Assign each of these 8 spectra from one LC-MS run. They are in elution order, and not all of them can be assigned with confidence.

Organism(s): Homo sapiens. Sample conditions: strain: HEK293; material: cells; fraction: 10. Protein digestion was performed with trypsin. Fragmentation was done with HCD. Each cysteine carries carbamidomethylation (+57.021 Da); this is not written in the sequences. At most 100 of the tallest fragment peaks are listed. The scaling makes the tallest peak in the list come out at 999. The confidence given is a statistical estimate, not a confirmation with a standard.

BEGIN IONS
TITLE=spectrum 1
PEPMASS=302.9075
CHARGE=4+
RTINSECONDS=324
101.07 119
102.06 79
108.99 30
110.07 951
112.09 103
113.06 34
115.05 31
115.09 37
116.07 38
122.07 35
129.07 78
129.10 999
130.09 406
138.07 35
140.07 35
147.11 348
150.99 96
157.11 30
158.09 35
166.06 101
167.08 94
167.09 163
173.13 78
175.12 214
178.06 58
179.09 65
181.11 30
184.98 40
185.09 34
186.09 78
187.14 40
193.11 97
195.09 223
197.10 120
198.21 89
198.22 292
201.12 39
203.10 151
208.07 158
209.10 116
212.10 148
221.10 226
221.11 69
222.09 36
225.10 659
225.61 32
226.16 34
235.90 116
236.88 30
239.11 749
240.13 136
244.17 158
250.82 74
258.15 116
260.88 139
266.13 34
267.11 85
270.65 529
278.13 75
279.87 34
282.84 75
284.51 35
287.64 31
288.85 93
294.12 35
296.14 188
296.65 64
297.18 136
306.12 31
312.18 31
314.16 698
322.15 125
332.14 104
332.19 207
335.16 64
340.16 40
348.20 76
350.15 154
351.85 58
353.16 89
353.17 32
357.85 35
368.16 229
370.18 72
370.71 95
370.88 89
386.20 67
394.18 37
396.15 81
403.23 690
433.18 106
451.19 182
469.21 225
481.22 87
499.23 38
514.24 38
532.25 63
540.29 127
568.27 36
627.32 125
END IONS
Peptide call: THETLSHAGQK [near certain]
Matched intensity: 65%
From protein: Tumor protein D53 (TPD52L1, Q16890)
Order not shown by the fragments: T1-H2, G9-Q10
Ions assigned: 101.07 immonium Q, 102.06 immonium E, 110.07 immonium H, 129.07 int. AG, 129.10 y1-H2O, 130.09 y1-NH3, 147.11 y1, 158.09 int. GQ-CO, 173.13 int. LS-CO, 181.11 int. HA-CO, 186.09 int. GQ, 197.10 int. SH-CO, 201.12 int. LS, 209.10 int. HA, 221.10 b2-H2O, 225.10 int. SH, 239.11 b2, 258.15 y2-NH3, 266.13 int. HAG, 267.11 int. HE, 270.65 y5^2+, 278.13 int. SHA-H2O, 296.14 int. SHA, 314.16 y6^2+, 332.19 y3, 340.16 a3, 350.15 b3-H2O, 353.16 int. SHAG, 368.16 b3, 370.71 y7^2+, 386.20 y4-NH3, 394.18 int. HAGQ, 403.23 y4, 451.19 b4-H2O, 469.21 b4, 540.29 y5, 627.32 y6

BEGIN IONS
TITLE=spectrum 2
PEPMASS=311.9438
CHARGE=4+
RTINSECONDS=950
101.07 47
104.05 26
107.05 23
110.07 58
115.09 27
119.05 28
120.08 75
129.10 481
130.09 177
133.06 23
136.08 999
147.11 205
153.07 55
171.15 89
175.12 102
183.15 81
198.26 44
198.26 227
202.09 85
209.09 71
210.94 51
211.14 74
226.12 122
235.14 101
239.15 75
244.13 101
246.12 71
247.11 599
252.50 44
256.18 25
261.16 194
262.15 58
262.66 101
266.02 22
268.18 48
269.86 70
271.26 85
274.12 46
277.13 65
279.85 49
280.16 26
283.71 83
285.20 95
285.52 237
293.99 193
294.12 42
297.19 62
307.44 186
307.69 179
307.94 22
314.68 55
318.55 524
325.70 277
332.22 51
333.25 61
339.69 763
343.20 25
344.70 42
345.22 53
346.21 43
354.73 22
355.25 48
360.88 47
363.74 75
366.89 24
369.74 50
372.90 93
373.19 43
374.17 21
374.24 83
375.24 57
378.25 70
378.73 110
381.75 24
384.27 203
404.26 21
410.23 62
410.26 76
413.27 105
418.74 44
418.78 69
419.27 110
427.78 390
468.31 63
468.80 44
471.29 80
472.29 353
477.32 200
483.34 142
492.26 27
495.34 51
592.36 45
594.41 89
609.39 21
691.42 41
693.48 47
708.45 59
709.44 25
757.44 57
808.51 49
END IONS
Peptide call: QYVVRKPLNK [near certain]
Matched intensity: 47%
From protein: Small ribosomal subunit protein eS6 (RPS6, P62753)
Order not shown by the fragments: R5-K6
Ions assigned: 101.07 a1, 129.10 y1-H2O, 130.09 y1-NH3, 136.08 immonium Y, 147.11 y1, 244.13 y2-NH3, 252.50 y6^3+, 261.16 y2, 274.12 b2-H2O, 285.52 y7^3+, 307.44 precursor-H2O^4+, 307.69 precursor-H2O^4+ isotope, 314.68 b5-H2O^2+, 318.55 y8^3+, 355.25 int. VVR, 366.89 b9^3+, 369.74 y6-NH3^2+, 372.90 y9^3+, 373.19 b3-H2O, 374.17 b3-NH3, 374.24 y3, 378.25 y6^2+, 378.73 b6-H2O^2+, 384.27 int. VRK, 419.27 y7-NH3^2+, 427.78 y7^2+, 468.80 y8-NH3^2+, 471.29 y4, 477.32 y8^2+, 483.34 int. VVRK, 495.34 int. RKPL, 757.44 b6-NH3

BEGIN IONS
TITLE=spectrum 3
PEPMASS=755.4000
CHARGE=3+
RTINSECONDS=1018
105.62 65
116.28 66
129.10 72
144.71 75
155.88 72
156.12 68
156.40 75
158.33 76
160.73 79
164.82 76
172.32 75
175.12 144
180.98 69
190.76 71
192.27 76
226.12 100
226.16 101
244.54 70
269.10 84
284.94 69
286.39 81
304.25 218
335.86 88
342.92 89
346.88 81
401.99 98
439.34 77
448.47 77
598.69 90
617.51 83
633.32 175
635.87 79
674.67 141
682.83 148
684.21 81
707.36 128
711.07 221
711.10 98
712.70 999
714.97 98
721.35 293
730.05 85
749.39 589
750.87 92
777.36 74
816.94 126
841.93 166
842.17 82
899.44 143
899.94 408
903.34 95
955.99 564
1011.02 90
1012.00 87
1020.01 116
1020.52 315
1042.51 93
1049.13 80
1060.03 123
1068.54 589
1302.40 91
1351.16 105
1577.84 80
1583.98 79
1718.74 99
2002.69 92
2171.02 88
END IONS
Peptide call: KPQLNNKPQRPSQN[+0.9840]GCQIR [likely]; KPQLNNKPQ[+0.9840]RPSQNGCQIR [long shot]; KPQLNNKPQRPSQ[+0.9840]NGCQIR [long shot]
From protein: Paired amphipathic helix protein Sin3a (SIN3A, Q96ST3)
Ions assigned, taking the likeliest candidate: 175.12 y1, 226.16 b2, 633.32 y5, 712.70 y18^3+, 721.35 y12^2+, 749.39 precursor-H2O^3+, 899.44 y15^2+, 955.99 y16^2+, 1011.02 y17-H2O^2+, 1020.01 y17^2+, 1060.03 y18-NH3^2+, 1068.54 y18^2+

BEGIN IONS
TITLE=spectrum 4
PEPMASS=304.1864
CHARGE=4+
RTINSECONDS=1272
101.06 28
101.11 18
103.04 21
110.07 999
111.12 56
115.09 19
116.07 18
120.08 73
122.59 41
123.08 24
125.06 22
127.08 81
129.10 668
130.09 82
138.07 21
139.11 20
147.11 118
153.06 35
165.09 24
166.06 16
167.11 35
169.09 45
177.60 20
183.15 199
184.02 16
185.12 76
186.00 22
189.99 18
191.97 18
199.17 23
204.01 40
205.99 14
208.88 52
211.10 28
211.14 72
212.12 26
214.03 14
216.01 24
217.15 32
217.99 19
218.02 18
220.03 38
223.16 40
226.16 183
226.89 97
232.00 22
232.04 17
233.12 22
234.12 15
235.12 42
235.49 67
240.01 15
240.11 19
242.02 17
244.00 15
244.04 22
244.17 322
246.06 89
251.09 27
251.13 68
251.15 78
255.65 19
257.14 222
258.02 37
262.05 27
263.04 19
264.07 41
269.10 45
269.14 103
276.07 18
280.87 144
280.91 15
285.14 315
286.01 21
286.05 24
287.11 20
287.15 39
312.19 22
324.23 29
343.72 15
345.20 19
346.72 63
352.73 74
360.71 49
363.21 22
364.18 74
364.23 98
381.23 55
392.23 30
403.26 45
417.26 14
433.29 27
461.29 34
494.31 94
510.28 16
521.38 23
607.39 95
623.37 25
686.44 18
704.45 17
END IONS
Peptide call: HFPKPILHPK [near certain]
Matched intensity: 66%
From protein: Histone-lysine N-methyltransferase SETMAR (SETMAR, Q53H47)
Order not shown by the fragments: H1-F2, P3-K4
Ions assigned: 101.11 immonium K, 110.07 immonium H, 120.08 immonium F, 122.59 y2^2+, 129.10 y1-H2O, 130.09 y1-NH3, 147.11 y1, 183.15 int. PI-CO, 211.14 int. PI, 223.16 int. LH-CO, 226.16 y2-H2O, 235.12 int. HP, 235.49 y6^3+, 244.17 y2, 251.15 int. LH, 255.65 b4^2+, 257.14 a2, 285.14 b2, 324.23 int. PIL, 352.73 y6^2+, 360.71 b6^2+, 363.21 y3-H2O, 364.18 b3-H2O, 364.23 int. ILH, 381.23 y3, 417.26 b7^2+, 461.29 int. PILH, 494.31 y4, 510.28 b4, 607.39 y5, 686.44 int. PKPILH, 704.45 y6

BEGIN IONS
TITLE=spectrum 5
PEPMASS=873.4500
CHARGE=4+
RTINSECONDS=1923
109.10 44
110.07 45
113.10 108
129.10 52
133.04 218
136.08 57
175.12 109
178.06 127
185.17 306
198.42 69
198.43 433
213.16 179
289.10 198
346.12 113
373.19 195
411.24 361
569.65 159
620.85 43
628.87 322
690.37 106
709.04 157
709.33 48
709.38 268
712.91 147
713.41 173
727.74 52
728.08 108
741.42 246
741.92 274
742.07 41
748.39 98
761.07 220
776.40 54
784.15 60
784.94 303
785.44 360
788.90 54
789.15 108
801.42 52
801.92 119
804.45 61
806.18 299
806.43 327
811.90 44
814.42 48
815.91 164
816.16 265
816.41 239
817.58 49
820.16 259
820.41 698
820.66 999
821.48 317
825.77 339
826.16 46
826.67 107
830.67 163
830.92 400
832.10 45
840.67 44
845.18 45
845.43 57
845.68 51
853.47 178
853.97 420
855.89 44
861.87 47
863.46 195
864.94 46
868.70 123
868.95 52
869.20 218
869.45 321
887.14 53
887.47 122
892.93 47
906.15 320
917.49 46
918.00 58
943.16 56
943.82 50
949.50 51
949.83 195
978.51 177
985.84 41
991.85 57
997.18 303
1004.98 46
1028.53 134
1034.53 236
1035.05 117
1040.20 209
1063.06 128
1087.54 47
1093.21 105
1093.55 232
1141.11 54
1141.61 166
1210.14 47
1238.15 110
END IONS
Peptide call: LVCQGSEGALGHGVGPHQHSGPAPPAAVPPPRAGAR as its M+1 isotope [very likely]
Matched intensity: 62%
From protein: Egl nine homolog 1 (EGLN1, Q9GZT9)
Order not shown by the fragments: L1-V2, G5-E7, G11-H12, G15-H17, P22-A23, P24-V28, P29-A35
Ions assigned: 110.07 immonium H, 133.04 immonium C(cam), 175.12 y1, 185.17 a2, 213.16 b2, 346.12 int. CQG, 373.19 b3, 411.24 y8^2+, 628.87 y13^2+, 709.04 y22^3+, 709.38 y22^3+ isotope, 712.91 y15^2+, 713.41 y15^2+ isotope, 741.42 y16^2+, 741.92 y16^2+ isotope, 742.07 y23^3+, 761.07 y24^3+, 784.94 y17^2+, 785.44 y17^2+ isotope, 804.45 y8-NH3, 820.16 y34^4+, 820.41 y34^4+ isotope, 820.66 y34^4+ 2nd isotope, 821.48 y8, 825.77 y26^3+, 853.47 y18^2+, 853.97 y18^2+ isotope, 863.46 y27^3+, 868.70 precursor-H2O^4+, 868.95 precursor-NH3^4+, 869.20 precursor-NH3^4+ isotope, 869.45 precursor-NH3^4+ 2nd isotope, 887.14 y28^3+, 887.47 y28^3+ isotope, 892.93 b18^2+, 906.15 y29^3+, 917.49 y19^2+, 918.00 y19^2+ isotope, 997.18 y32^3+, 1004.98 b20^2+, 1063.06 y22^2+, 1093.21 y34^3+, 1093.55 y34^3+ isotope, 1141.11 y24^2+, 1141.61 y24^2+ isotope, 1238.15 y26^2+

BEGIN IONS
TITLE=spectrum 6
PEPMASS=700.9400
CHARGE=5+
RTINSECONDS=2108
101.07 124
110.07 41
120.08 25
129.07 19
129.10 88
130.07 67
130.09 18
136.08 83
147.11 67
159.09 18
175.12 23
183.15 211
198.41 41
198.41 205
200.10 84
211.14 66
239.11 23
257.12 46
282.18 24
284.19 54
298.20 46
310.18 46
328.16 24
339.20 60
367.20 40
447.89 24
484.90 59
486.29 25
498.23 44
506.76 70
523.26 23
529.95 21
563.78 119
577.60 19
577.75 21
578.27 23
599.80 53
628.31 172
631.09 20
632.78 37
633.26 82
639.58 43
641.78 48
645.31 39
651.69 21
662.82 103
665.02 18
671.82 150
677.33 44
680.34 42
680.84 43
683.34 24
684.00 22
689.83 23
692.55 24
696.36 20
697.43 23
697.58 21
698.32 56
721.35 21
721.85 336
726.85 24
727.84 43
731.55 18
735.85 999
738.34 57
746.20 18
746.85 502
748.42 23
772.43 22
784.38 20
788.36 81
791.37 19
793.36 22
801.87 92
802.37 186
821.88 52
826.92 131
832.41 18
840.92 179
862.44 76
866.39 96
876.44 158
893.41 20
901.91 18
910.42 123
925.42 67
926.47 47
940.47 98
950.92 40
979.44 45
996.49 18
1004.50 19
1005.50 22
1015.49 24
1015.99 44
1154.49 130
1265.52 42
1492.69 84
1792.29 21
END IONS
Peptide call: RRQTNNQNWGSQPIAQQPLQGGDHSGNYGYK as its M+1 isotope [very likely]
Matched intensity: 70%
From protein: Heterogeneous nuclear ribonucleoprotein Q (SYNCRIP, O60506)
Order not shown by the fragments: R1-N8, G21-D23, S25-Y28
Ions assigned: 101.07 immonium Q, 110.07 immonium H, 129.10 y1-H2O, 130.09 y1-NH3, 136.08 immonium Y, 147.11 y1, 159.09 immonium W, 183.15 int. PI-CO, 200.10 int. AQ, 211.14 int. PI, 257.12 int. QQ, 282.18 int. PIA, 310.18 y2, 328.16 int. AQQ, 339.20 int. QPI, 367.20 y3, 498.23 y14^3+, 506.76 b8^2+, 523.26 b13^3+, 577.75 y11^2+, 599.80 b9^2+, 628.31 b10^2+, 632.78 y12-H2O^2+, 633.26 y12-NH3^2+, 641.78 y12^2+, 662.82 b11-H2O^2+, 671.82 b11^2+, 677.33 y19^3+, 698.32 y13^2+, 726.85 b12-H2O^2+, 735.85 b12^2+, 738.34 y14-NH3^2+, 746.85 y14^2+, 784.38 b13^2+, 788.36 y7, 801.87 y15-H2O^2+, 802.37 y15-NH3^2+, 832.41 b14-NH3^2+, 840.92 b14^2+, 866.39 y16-NH3^2+, 876.44 b15^2+, 901.91 y17-NH3^2+, 910.42 y17^2+, 925.42 y8, 940.47 b16^2+, 1004.50 b17^2+, 1015.49 y19^2+, 1015.99 y19^2+ isotope, 1154.49 y11, 1265.52 y12-NH3, 1492.69 y14

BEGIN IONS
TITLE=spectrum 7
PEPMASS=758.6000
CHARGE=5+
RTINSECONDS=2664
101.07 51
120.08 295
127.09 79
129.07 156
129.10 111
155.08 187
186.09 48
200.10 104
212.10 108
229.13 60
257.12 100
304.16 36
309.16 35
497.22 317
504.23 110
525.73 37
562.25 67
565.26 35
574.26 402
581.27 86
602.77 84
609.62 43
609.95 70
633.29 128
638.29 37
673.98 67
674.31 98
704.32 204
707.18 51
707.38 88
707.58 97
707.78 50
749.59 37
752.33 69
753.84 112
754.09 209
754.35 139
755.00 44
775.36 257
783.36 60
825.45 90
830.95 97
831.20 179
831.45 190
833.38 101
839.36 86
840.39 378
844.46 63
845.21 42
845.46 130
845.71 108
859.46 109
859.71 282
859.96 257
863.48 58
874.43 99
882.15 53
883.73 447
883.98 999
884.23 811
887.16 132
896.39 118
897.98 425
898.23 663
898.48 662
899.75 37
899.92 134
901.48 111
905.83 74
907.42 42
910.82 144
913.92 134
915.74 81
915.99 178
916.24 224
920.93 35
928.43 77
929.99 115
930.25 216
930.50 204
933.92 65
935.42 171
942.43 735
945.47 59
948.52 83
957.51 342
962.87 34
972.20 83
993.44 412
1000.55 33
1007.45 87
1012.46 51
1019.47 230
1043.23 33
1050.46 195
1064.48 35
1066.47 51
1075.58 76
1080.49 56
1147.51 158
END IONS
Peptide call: AGAGPGGPPQKPAPSSQRKPPARPSAAAAAIAVAAAEEER as its M+1 isotope [toss-up]; AGAGPGGPPQ[+0.9840]KPAPSSQRKPPARPSAAAAAIAVAAAEEER [long shot]; AGAGPGGPPQKPAPSSQ[+0.9840]RKPPARPSAAAAAIAVAAAEEER [long shot]
From protein: U3 small nucleolar RNA-associated protein 18 homolog (UTP18, Q9Y5J1)
Ions assigned, taking the likeliest candidate: 101.07 a2, 129.07 b2, 200.10 b3, 229.13 a4, 257.12 b4, 304.16 y2, 562.25 y4, 633.29 y5, 704.32 y6, 755.00 precursor-NH3^5+, 775.36 y7, 874.43 y8, 901.48 y27^3+, 910.82 b30^3+, 928.43 y9-NH3, 945.47 y9, 948.52 b31^3+, 957.51 y29^3+, 972.20 b32^3+

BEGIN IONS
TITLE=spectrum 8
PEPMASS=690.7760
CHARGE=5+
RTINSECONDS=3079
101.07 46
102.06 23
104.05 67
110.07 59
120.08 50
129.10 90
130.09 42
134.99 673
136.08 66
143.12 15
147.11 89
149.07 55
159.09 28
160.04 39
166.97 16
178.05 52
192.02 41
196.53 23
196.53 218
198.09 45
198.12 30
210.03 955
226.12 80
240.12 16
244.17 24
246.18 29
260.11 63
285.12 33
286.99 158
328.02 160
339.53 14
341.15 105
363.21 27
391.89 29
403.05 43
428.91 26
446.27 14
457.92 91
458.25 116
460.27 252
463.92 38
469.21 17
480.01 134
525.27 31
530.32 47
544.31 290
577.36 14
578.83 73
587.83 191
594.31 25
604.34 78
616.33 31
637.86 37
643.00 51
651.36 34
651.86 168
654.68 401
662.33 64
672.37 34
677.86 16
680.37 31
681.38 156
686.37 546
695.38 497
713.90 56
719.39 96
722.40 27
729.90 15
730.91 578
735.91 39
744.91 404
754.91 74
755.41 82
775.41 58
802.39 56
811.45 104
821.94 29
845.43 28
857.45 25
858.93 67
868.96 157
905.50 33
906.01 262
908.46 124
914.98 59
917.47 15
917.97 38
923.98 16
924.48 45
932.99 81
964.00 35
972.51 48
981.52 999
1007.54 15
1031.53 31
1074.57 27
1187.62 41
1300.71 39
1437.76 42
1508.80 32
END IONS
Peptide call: RRAPLPPMPASQSVPQDLAHIQERPASCIVK [near certain]
Matched intensity: 52%
From protein: Cordon-bleu protein-like 1 (COBLL1, Q53SF7)
Order not shown by the fragments: R1-M8, Q22-I29
Ions assigned: 101.07 immonium Q, 102.06 immonium E, 104.05 immonium M, 110.07 immonium H, 129.10 y1-H2O, 130.09 y1-NH3, 147.11 y1, 198.12 int. PQ-CO, 226.12 int. PQ, 246.18 y2, 339.53 b9^3+, 341.15 int. PQD, 363.21 b10^3+, 460.27 b8^2+, 463.92 b13^3+, 525.27 int. PQDLA, 544.31 b10^2+, 577.36 b5-NH3, 578.83 b11-H2O^2+, 587.83 b11^2+, 594.31 y10^2+, 651.86 b12^2+, 654.68 y17^3+, 662.33 int. PQDLAH, 686.37 b13-H2O^2+, 695.38 b13^2+, 719.39 y12^2+, 735.91 b14-H2O^2+, 744.91 b14^2+, 754.91 y13^2+, 755.41 y13^2+ isotope, 811.45 y14^2+, 868.96 y15^2+, 914.98 b17^2+, 923.98 y16-H2O^2+, 924.48 y16-NH3^2+, 932.99 y16^2+, 972.51 y17-H2O^2+, 981.52 y17^2+, 1074.57 y19^2+, 1187.62 y10, 1300.71 y11, 1437.76 y12, 1508.80 y13